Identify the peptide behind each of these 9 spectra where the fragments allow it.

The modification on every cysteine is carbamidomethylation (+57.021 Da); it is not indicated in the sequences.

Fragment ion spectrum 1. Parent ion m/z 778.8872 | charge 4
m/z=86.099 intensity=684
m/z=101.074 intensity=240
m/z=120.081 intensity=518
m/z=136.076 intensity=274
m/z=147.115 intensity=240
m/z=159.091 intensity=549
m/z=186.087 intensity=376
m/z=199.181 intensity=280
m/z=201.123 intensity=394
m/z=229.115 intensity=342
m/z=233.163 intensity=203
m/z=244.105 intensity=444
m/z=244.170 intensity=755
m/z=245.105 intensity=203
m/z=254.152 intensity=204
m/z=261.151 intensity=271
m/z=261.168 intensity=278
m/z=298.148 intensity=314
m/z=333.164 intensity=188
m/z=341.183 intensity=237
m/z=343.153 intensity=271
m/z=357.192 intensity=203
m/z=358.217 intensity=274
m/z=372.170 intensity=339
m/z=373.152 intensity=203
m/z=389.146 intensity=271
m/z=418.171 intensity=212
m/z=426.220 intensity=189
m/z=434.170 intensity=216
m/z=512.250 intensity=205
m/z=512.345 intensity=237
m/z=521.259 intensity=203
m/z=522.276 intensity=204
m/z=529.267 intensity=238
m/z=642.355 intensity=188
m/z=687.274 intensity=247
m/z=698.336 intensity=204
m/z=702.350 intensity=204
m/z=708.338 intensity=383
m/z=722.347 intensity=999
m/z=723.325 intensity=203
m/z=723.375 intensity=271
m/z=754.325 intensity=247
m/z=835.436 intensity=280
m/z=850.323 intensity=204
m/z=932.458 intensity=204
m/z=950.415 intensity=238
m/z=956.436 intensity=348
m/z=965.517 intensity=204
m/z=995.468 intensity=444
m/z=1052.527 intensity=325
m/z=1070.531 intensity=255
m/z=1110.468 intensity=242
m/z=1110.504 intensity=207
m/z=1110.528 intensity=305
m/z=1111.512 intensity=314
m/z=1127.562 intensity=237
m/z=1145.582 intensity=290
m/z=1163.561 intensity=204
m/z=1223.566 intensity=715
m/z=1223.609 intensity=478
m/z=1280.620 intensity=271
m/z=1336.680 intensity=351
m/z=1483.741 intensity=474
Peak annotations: 86.099: imm L/I; 120.081: imm F; 136.076: imm Y; 147.115: y_1; 159.091: imm W; 199.181: a_2; 244.170: y_2; 341.183: y_3-NH3; 358.217: y_3; 372.170: int WGQ; 373.152: int EWG; 512.345: b_5; 722.347: y_6; 835.436: y_7; 995.468: y_8; 1110.504: y_9; 1127.562: b_10-H2O; 1145.582: b_10; 1223.566: y_10; 1336.680: y_11; 1483.741: y_12
Possible peptides:
* LLTALNECTEWGQIFILDCLSNYNPK, probability 0.90
Modifications: only the fixed ones
Residues the ladder does not order: L1-L5, N6-E10, W11-I14, S21-Y23

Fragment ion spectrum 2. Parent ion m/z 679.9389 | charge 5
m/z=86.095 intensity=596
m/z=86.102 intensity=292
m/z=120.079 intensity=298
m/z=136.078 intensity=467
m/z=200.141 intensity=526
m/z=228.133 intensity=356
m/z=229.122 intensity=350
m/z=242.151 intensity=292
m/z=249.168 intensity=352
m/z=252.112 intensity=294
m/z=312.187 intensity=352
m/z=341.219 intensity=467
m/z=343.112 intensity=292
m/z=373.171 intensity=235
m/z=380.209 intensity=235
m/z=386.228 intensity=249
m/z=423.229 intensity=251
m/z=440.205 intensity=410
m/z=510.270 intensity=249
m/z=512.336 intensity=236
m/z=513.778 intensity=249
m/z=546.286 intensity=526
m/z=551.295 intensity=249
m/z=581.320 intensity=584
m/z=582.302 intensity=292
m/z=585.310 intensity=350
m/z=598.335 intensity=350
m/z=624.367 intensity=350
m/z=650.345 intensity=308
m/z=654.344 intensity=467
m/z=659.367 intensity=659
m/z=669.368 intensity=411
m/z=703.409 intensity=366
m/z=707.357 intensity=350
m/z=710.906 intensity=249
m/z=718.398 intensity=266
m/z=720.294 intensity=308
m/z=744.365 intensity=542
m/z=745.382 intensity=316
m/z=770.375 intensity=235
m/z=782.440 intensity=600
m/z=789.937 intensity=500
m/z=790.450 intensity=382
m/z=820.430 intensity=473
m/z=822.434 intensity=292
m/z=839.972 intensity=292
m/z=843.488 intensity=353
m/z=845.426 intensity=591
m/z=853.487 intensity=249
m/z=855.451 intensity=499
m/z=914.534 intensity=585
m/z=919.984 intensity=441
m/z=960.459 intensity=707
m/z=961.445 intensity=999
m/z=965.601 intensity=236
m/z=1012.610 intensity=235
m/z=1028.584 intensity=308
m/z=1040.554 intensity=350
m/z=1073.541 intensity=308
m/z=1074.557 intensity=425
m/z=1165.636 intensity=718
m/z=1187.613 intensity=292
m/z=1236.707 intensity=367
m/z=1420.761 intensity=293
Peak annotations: 86.095: imm L/I; 136.078: imm Y; 312.187: y_2; 546.286: y_4; 654.344: y_12^2; 659.367: y_5; 707.357: b_6-NH3; 710.906: y_13^2; 789.937: y_15^2; 820.430: b_7-NH3; 843.488: y_7; 855.451: y_16^2; 914.534: y_8; 919.984: y_17^2; 1028.584: y_9; 1165.636: y_10; 1420.761: y_13
Possible peptides:
* LYYLNGIECAASAMEMSAIAAHNAALLAYHR, probability 0.90
Modifications: only the fixed ones
Residues the ladder does not order: L1-M14, S17-A18, A25-L26, A28-Y29, H30-R31

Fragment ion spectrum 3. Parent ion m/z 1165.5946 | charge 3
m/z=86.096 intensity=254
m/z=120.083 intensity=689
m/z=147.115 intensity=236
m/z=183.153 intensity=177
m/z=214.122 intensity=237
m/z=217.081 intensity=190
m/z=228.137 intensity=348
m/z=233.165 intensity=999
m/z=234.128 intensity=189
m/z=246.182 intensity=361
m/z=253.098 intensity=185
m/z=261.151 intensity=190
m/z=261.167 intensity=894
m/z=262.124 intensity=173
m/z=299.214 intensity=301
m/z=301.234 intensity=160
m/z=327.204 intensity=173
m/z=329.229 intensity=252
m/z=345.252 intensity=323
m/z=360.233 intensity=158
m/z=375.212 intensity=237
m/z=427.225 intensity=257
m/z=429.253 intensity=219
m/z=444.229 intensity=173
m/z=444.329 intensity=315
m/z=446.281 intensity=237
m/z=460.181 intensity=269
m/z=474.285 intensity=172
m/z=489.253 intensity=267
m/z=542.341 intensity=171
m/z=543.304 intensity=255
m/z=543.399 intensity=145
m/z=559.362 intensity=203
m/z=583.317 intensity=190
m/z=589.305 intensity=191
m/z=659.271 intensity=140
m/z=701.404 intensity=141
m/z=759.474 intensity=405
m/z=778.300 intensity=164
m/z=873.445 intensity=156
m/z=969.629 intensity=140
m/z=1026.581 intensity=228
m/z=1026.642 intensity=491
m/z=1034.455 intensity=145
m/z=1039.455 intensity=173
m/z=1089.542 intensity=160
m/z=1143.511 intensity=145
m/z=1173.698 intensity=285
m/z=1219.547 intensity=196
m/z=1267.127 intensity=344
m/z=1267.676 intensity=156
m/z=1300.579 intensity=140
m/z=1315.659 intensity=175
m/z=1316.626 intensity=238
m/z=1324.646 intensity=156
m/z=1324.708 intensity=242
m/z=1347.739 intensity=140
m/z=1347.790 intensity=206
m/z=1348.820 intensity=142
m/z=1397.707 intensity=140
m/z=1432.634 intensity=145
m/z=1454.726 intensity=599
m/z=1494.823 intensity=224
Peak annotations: 86.096: imm L/I; 120.083: imm F; 147.115: y_1; 214.122: int VGG; 228.137: int GGL; 233.165: a_2; 246.182: y_2; 261.167: b_2; 327.204: int VGGL; 345.252: y_3; 360.233: b_3; 427.225: int PISE; 444.329: y_4; 489.253: int LNFN; 543.399: y_5; 701.404: b_7; 759.474: y_7; 1026.642: y_10; 1173.698: y_11; 1267.127: y_23^2; 1315.659: y_24-NH3^2; 1347.739: y_13; 1397.707: y_25^2; 1454.726: y_26^2; 1494.823: y_14
Possible peptides:
* LFVGGLNFNTDEQALEDHFSSFGPISEVVVVK, probability 0.90
Modifications: none
Residues the ladder does not order: L1-F2, G4-L6, F8-N9, T10-H18, G23-I25, S26-E27

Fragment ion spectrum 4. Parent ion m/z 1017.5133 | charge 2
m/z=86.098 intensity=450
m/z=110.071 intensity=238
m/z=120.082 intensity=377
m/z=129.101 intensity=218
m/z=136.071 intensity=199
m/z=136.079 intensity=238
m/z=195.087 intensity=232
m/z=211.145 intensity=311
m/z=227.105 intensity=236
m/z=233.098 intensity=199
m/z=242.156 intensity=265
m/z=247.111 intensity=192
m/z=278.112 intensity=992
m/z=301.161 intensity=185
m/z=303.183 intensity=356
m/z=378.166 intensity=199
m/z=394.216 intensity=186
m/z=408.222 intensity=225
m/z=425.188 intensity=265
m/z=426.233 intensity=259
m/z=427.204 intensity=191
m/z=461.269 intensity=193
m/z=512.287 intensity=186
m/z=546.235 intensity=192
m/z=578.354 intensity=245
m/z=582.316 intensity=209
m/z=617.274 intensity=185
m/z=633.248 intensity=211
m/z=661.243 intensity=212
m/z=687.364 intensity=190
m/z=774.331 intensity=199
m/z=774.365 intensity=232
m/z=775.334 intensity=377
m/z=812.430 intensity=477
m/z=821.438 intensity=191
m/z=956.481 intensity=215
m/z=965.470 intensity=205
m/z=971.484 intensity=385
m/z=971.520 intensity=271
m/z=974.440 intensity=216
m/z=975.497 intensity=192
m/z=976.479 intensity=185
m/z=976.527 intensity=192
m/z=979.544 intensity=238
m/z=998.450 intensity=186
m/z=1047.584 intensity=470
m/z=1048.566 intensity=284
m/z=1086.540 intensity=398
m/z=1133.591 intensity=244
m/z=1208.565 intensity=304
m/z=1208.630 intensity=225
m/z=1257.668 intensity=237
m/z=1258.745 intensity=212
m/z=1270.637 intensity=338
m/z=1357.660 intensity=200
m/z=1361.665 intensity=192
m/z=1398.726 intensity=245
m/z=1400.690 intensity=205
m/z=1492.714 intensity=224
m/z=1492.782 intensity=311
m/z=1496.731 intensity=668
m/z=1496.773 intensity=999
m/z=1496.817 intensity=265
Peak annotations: 86.098: imm L/I; 110.071: imm H; 120.082: imm F; 278.112: b_2; 425.188: b_3; 971.520: y_8; 1086.540: y_9; 1270.637: y_11; 1496.731: y_13
Possible peptides:
* YNFLPEALDFVGVHQER, probability 0.90
Modifications: none
Residues the ladder does not order: Y1-N2, P5-E6, A7-L8, F10-R17

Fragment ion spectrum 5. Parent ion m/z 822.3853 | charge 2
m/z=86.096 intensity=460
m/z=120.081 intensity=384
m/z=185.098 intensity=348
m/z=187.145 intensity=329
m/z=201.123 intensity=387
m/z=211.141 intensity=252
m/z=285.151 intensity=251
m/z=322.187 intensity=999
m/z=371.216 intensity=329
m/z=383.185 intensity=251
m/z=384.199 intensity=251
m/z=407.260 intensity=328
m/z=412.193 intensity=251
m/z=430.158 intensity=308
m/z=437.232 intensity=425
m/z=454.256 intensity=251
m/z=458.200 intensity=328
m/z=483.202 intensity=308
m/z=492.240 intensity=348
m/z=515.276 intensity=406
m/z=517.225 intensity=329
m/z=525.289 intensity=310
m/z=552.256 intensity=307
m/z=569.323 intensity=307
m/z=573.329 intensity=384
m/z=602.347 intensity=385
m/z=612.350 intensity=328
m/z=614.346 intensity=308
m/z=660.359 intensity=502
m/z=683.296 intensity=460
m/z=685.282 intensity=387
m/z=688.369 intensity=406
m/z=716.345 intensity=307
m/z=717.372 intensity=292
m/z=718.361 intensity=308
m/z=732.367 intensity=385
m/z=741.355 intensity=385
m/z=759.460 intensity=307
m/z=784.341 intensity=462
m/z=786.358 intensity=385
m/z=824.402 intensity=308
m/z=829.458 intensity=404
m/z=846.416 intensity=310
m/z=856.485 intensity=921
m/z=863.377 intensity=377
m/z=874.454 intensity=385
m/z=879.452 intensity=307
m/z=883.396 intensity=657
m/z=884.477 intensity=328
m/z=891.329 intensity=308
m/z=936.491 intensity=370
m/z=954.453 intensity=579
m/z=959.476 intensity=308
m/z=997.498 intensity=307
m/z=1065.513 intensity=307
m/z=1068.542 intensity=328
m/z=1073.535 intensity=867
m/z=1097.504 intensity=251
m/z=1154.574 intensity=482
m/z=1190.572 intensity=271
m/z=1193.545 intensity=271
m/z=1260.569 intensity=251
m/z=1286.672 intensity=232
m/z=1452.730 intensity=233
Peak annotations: 86.096: imm L/I; 120.081: imm F; 201.123: b_2; 322.187: y_2; 718.361: b_6; 846.416: b_7; 1193.545: b_10
Possible peptides:
* ISNQM(+15.99)KQSMEEFR, probability 0.90
Modifications: oxidation on M5
Residues the ladder does not order: I1-S2, N3-K6, S8-E10, F12-R13

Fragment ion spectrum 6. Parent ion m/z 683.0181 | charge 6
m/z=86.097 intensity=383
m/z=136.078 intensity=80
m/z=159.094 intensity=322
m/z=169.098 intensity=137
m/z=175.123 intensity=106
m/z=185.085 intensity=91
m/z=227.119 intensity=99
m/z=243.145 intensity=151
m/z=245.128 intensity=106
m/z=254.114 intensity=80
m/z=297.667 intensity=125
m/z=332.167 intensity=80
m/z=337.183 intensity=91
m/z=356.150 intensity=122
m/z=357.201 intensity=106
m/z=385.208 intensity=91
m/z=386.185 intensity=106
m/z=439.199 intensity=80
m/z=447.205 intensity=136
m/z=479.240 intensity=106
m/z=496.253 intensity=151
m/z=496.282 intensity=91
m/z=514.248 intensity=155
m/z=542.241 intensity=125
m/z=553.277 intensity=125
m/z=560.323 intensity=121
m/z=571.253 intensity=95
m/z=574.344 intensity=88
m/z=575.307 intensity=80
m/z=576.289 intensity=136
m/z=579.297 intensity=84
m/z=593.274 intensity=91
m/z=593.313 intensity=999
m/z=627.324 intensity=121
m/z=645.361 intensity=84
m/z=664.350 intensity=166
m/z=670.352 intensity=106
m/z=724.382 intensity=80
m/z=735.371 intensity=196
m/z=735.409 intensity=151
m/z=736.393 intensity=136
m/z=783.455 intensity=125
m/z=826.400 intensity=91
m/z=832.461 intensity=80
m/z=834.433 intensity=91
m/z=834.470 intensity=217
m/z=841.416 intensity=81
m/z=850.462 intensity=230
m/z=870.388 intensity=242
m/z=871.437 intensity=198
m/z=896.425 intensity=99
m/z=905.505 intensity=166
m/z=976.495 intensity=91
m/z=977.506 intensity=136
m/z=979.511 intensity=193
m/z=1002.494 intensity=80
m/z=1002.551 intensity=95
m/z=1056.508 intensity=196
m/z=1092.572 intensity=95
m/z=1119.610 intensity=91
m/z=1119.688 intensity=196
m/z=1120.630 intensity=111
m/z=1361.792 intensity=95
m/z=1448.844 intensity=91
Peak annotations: 86.097: imm L/I; 136.078: imm Y; 159.094: imm W; 245.128: y_2-NH3; 385.208: int AAIE; 496.253: y_4; 593.313: y_5; 664.350: y_6; 735.371: y_7; 834.433: y_8; 870.388: b_7; 1002.551: y_10
Possible peptides:
* LPEEWSQWLGGSSWPGYVRPLPPAAIESPAVAAPAYSR, probability 0.60

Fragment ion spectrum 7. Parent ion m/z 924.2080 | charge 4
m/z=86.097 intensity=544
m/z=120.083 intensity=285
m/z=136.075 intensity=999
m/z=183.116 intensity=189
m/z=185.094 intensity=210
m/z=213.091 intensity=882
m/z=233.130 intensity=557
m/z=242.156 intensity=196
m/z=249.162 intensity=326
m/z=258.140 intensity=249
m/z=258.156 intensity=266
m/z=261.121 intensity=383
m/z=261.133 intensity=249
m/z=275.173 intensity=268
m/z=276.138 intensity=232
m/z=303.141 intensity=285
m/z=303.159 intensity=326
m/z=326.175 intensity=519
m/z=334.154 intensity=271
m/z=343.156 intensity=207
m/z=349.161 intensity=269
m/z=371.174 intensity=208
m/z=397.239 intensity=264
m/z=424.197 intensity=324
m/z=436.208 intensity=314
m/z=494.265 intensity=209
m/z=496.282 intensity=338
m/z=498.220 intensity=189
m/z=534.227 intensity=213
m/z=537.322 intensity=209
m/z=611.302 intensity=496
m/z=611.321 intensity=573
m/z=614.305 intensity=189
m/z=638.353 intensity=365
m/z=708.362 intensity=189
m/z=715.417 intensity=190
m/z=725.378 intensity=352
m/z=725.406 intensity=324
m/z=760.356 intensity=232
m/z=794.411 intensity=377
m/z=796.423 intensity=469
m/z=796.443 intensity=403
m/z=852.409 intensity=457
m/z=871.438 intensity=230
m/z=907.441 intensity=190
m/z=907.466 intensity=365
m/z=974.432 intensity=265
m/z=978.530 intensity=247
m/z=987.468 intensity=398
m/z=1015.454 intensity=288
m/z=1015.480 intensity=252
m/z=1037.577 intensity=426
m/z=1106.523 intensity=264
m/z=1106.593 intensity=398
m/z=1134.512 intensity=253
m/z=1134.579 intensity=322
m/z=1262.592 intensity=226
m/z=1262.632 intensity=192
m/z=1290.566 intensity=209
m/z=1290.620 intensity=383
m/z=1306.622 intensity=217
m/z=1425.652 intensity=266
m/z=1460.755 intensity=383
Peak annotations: 86.097: imm L/I; 120.083: imm F; 136.075: imm Y; 258.140: y_2-NH3; 275.173: y_2; 303.141: b_2-NH3; 326.175: int LPD; 496.282: int PDLVA; 611.302: int PDLVAD; 638.353: y_5; 708.362: y_6-NH3; 725.378: y_6; 796.423: y_7; 852.409: b_8; 907.441: y_8-NH3; 987.468: a_9; 1015.454: b_9; 1015.480: b_18-H2O^2; 1037.577: y_9; 1290.566: b_11; 1460.755: y_12
Possible peptides:
* YRPGYGTGYFQYGLPDLVADPYYIQASTYVQK, probability 0.90
Modifications: none
Residues the ladder does not order: Y1-G8, F10-Q11, Y12-D20, P21-Y23, I24-Q25, T28-V30, Q31-K32

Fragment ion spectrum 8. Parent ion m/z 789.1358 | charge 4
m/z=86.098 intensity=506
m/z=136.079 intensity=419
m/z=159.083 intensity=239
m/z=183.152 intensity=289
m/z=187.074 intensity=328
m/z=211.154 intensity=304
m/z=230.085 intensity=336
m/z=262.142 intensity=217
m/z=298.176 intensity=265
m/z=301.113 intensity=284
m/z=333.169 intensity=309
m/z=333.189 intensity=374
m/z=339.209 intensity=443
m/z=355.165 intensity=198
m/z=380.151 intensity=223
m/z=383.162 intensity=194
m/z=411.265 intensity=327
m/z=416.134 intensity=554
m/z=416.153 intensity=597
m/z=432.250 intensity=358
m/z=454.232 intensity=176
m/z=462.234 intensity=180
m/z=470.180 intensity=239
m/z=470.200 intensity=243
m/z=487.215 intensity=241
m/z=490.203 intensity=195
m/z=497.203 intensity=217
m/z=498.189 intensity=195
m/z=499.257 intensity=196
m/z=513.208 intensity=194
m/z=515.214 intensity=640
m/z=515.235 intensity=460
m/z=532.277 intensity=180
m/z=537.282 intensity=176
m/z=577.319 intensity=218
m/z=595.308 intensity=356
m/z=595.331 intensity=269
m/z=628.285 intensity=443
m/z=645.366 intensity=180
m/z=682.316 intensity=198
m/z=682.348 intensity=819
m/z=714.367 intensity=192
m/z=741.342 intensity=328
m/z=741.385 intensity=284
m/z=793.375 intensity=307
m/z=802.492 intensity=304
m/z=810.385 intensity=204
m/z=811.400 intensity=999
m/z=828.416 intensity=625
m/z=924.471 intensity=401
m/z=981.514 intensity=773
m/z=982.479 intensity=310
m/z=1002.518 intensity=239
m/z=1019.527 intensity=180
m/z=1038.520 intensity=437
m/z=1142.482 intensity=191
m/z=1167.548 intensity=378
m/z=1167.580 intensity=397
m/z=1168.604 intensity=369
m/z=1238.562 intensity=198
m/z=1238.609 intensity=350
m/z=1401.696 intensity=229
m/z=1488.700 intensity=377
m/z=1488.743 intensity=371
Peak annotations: 86.098: imm L/I; 136.079: imm Y; 187.074: b_2; 262.142: y_2; 301.113: b_3; 333.169: y_6-NH3^2; 339.209: int PIQ; 380.151: int ESY; 411.265: int ISPL; 416.134: b_4; 432.250: y_4; 454.232: y_8-NH3^2; 490.203: int CEIS; 497.203: b_5-H2O; 498.189: b_5-NH3; 515.214: b_5; 595.308: y_5; 628.285: int PIQCE; 645.366: int PLISYA; 682.348: y_6; 793.375: y_7-H2O; 811.400: y_7; 924.471: y_8; 981.514: y_9; 1142.482: b_10; 1167.548: y_11; 1238.562: b_11-NH3; 1238.609: y_12; 1488.700: y_14
Possible peptides:
* DANDVPIQCEISPLISYAGEGLESYVADK, probability 0.90
Modifications: only the fixed ones
Residues the ladder does not order: D1-A2, P6-E10, I11-I15, S16-Y17, G19-E20, V26-A27, D28-K29

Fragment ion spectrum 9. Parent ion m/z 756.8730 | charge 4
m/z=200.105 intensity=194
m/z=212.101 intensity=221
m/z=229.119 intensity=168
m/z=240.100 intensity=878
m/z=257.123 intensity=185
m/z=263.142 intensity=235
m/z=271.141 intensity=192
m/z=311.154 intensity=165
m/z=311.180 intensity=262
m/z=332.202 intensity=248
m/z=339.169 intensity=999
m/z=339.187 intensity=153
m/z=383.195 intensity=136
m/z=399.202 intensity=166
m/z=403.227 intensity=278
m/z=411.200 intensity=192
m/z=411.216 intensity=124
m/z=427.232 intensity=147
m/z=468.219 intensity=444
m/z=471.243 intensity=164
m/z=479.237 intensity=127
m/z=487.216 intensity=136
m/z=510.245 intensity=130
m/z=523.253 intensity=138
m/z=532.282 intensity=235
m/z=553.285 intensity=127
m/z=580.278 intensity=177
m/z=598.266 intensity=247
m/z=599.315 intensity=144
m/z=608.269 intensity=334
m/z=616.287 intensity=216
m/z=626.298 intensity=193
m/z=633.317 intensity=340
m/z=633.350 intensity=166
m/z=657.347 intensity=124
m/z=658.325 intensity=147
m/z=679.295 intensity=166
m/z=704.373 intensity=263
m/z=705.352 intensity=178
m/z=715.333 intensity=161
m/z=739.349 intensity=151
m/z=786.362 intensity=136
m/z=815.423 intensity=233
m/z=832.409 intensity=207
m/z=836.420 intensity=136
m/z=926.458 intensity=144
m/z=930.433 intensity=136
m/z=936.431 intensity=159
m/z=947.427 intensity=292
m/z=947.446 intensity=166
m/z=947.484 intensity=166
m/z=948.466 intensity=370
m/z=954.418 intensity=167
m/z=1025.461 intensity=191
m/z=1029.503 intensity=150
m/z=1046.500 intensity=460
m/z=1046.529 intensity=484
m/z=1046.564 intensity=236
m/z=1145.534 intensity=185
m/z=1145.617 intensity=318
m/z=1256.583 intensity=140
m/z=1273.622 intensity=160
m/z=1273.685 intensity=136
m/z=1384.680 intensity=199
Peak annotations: 200.105: int AAG; 212.101: a_2; 240.100: b_2; 257.123: int AGQ; 271.141: int AAQ; 339.169: b_3; 399.202: int AAQQ; 403.227: y_4; 427.232: int AQQV; 532.282: y_5; 608.269: b_6-H2O; 616.287: y_6-NH3; 633.317: y_6; 679.295: b_7-H2O; 832.409: y_8; 836.420: y_17^2; 930.433: y_9-NH3; 947.446: y_9; 954.418: b_9; 1025.461: b_10; 1029.503: y_10-NH3; 1046.500: y_10; 1273.622: y_12; 1384.680: y_13-NH3
Possible peptides:
* (-17.03)-QQVEGTAQEAVSAAGAAAQQVVDQATEAGQK, probability 0.90
Modifications: cyclisation to pyroglutamate on the N-terminus
Residues the ladder does not order: Q1-Q2, E4-E9, V11-A14, G15-Q19, Q20-V21, Q24-A25, A28-K31

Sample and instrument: Sample organism: Homo sapiens. Deep one-shot shotgun proteome profiling of an adult human dermal fibroblast cell line using a two-meter monolithic silica C18 capillary column without prefractionation. Triplicate measurements were merged to build a customised protein database for a project on iPS cells. enzyme=trypsin. Instrument = TripleTOF 5600.